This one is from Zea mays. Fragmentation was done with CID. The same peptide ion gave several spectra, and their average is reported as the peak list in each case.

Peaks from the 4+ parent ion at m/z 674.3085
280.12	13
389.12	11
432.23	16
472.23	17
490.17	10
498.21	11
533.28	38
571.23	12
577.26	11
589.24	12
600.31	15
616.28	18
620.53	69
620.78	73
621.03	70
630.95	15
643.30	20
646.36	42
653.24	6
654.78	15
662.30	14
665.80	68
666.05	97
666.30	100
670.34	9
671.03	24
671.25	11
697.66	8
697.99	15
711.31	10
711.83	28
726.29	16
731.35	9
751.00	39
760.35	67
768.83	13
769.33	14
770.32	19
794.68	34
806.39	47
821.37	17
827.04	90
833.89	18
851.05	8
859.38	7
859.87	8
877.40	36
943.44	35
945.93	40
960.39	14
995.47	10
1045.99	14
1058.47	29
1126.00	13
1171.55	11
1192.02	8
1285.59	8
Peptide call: QAPM(ox)C(cam)TVHSFPHNIDHC(cam)LTWAR
ID confidence: 99%
Modified residues: oxidation on M4, carbamidomethylation on C5 and carbamidomethylation on C17 | Formula: C116H172N36O33S3 | Calculated monoisotopic mass: 2693.2050 Da | Backbone bonds with an ion: 16 of 21 | Order taken from the database: Q1-M4, W20-R22
Peak assignments: {"280.12": "b3-NH3", "432.23": "y3", "472.23": "y7²⁺", "498.21": "internal C(cam)TVH", "533.28": "y4", "577.26": "internal PHNID", "630.95": "y15³⁺", "643.30": "y10²⁺", "646.36": "y5", "697.66": "y17³⁺", "697.99": "y17³⁺ isotope", "711.83": "y11²⁺", "751.00": "y18³⁺", "760.35": "y12²⁺", "806.39": "y6", "833.89": "y13²⁺", "877.40": "y14²⁺", "943.44": "y7", "945.93": "y15²⁺", "995.47": "y16²⁺", "1045.99": "y17²⁺", "1058.47": "y8", "1126.00": "y18²⁺", "1171.55": "y9", "1285.59": "y10"}